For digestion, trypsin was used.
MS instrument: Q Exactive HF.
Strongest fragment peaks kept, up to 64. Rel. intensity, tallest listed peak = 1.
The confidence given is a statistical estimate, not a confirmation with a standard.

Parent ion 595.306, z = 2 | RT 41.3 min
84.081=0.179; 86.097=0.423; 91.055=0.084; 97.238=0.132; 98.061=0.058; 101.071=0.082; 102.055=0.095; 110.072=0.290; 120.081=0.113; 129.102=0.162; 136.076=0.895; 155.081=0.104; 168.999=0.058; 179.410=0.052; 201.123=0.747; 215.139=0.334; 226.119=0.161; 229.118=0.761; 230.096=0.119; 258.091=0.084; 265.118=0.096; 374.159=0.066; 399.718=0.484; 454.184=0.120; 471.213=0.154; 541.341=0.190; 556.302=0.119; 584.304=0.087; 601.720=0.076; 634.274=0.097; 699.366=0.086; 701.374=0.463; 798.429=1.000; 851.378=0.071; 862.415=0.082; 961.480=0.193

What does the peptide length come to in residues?
10 residues in total.

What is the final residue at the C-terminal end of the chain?
V, valine.

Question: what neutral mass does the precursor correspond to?
1188.597 Da, where the mass equals 2 times (m/z − 1.00728).

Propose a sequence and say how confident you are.
VEYPC(cam)GRIPV
Confidence: 99%

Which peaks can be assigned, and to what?
215.139: y2, 541.341: y5, 701.374: y6, 798.429: y7, 399.718: y7 2+, 961.480: y8, 229.118: b2, 201.123: a2, 230.096: PC(cam)-CO internal, 258.091: PC(cam) internal, 374.159: C(cam)GR internal, 471.213: PC(cam)GR internal, 86.097: immonium L/I, 102.055: immonium E, 136.076: immonium Y